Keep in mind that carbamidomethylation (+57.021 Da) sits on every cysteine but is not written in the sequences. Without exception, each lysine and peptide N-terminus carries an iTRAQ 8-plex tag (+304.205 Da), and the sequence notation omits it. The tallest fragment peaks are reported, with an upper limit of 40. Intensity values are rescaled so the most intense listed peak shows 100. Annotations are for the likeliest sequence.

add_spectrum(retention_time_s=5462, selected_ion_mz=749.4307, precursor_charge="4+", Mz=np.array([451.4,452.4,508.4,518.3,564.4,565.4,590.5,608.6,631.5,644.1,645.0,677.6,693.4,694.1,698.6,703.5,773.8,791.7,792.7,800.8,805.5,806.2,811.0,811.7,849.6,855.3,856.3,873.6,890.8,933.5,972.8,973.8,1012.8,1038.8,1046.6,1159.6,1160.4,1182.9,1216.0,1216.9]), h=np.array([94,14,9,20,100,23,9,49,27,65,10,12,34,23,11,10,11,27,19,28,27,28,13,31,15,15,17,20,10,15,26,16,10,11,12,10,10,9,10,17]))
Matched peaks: 451.4 y1+ | 564.4 y2+ | 677.6 y3+ | 590.5 y7++ | 698.6 y9++ | 805.5 y11++ | 855.3 y12++ | 890.8 y13++ | 1182.9 y18++ | 518.3 b2+ | 631.5 b3+ | 873.6 b5+ | 608.6 b8++ | 644.1 b9++ | 693.4 b10++ | 800.8 b12++ | 1038.8 b16++ | 1159.6 b18++ | 791.7 y4+ or b12-H2O++ | 452.4 y1+ isotope | 565.4 y2+ isotope
Candidate: NVILEVNEAVLTESM[+15.9949]IQNLIK, 99%
Modifications: oxidation on M15
Calculated mass: 2993.6932 Da
Error: +0.2 ppm
Bond coverage: 12 of 20
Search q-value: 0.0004
Residues the ladder does not order: N1-V2, L4-E5, V6-E8, L11-T12, E13-S14, M15-I16, Q17-N18

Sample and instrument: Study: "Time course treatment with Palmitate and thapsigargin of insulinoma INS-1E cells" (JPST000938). The biological source of the sample is Rattus rattus. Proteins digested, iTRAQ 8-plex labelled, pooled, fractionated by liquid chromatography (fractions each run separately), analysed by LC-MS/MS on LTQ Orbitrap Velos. For digestion, trypsin was used. Peptides were fragmented with CID and the spectra were recorded on LTQ Orbitrap Velos. The fragment scans are low resolution (about ±0.5 m/z).